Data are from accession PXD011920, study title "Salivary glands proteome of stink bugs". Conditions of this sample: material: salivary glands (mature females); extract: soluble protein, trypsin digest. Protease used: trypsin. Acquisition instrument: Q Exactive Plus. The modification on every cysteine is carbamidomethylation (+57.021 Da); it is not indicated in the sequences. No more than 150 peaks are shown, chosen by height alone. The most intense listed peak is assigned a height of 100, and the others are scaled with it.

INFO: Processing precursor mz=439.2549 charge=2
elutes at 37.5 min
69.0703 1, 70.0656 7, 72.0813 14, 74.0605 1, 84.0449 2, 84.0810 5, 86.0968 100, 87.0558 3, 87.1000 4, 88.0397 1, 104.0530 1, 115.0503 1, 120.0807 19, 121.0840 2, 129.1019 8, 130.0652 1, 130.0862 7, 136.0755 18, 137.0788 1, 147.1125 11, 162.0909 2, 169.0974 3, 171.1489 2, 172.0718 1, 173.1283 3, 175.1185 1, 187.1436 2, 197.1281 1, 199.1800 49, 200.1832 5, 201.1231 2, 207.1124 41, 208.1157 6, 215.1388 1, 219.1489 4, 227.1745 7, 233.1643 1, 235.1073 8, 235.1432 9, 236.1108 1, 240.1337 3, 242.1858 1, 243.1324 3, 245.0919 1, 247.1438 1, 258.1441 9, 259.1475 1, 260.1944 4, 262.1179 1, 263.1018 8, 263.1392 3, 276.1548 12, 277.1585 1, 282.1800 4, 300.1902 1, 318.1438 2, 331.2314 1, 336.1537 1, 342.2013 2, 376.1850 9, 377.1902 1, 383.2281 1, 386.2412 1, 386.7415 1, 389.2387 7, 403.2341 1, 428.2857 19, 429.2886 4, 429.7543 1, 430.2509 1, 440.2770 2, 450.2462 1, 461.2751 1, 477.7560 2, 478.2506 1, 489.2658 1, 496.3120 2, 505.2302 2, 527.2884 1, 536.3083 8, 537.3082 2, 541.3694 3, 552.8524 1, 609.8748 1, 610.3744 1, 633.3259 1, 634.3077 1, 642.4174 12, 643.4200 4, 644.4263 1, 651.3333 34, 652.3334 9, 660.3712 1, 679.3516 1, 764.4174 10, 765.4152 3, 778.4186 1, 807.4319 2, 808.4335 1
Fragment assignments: 147.1125 y1+, 276.1548 y2+, 389.2387 y3+, 536.3083 y4+, 651.3333 y5+, 764.4174 y6+, 227.1745 b2+, 342.2013 b3+, 489.2658 b4+, 129.1019 y1-H2O+, 130.0862 y1-NH3+, 258.1441 y2-H2O+, 633.3259 y5-H2O+, 634.3077 y5-NH3+, 199.1800 a2+, 461.2751 a4+, 215.1388 internal-LE-CO, 235.1073 internal-DF-CO, 243.1324 internal-LE, 263.1018 internal-DF, 376.1850 internal-IDF, 505.2302 internal-DFLE, 84.0449 E-H2O immonium, 84.0810 K-NH3 immonium, 86.0968 L/I immonium, 88.0397 D immonium, 120.0807 F immonium, 87.1000 L/I immonium iso1, 121.0840 F immonium iso1, 200.1832 a2+ iso1, 236.1108 internal-DF-CO iso1, 259.1475 y2-H2O+ iso1, 277.1585 y2+ iso1, 377.1902 internal-IDF iso1, 537.3082 y4+ iso1, 652.3334 y5+ iso1, 765.4152 y6+ iso1
Putative peptide: LIDFLEK (0.99)
Modified residues: none | Intensity explained: 63% | Measured neutral mass: 876.495 Da | Order not shown by the fragments: none